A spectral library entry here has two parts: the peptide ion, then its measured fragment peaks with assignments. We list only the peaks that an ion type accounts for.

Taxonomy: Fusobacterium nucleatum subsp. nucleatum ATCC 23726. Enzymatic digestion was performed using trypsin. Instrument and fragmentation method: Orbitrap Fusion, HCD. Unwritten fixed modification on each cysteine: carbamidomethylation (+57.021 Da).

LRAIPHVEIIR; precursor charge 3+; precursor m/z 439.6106
175.1191|292 "y1"
207.1243|89 "int. PH-CO"
229.1185|168 "int. VE"
235.1193|66 "int. PH"
253.1663|115 "b2-NH3"
270.1930|82 "b2"
271.1768|172 "y2-NH3"
276.1873|88 "b5 2+"
313.2351|97 "a3"
341.2300|172 "b3"
342.2031|66 "int. VEI"
344.7167|171 "b6 2+"
401.2875|202 "y3"
426.3193|346 "a4"
454.3141|1000 "b4"
512.3195|80 "y4-H2O"
530.3301|428 "y4"
551.3669|182 "b5"
629.3986|514 "y5"
660.4309|101 "a6"
688.4254|126 "b6"
766.4563|90 "y6"
Assignment confidence: very strong, 99%